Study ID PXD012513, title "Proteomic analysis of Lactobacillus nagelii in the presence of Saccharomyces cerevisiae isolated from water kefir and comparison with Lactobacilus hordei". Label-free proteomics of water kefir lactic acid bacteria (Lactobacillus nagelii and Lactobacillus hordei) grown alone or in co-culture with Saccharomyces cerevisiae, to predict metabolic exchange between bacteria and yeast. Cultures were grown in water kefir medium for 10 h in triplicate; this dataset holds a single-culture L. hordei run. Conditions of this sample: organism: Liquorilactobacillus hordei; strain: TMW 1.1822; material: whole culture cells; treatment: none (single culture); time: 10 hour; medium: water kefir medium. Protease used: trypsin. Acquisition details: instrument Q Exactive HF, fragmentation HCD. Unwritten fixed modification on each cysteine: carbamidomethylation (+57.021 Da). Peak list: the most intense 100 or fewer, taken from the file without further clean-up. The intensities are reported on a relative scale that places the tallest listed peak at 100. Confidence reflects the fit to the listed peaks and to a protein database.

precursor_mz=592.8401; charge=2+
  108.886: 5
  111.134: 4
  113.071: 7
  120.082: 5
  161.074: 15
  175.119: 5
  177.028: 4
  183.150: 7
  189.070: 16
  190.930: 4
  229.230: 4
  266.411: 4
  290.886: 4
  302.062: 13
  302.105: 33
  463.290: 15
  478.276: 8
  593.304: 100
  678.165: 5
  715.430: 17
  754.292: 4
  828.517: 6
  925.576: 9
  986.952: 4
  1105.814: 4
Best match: GMAPIIDNILK, 90%
Mods: none
Formula: C53H93N13O15S
Calculated mass: 1183.6635 Da
Error: +1.8 ppm
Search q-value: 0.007
Source protein: DNA polymerase I (polA, A0A3Q8C9T4)
Measured neutral mass: 1183.666 Da
Residues whose order the peaks leave open: G1-M2, I6-K11
Identified fragments:
- 161.074: a2
- 189.070: b2
- 463.290: y8^2
- 715.430: y6
- 828.517: y7
- 925.576: y8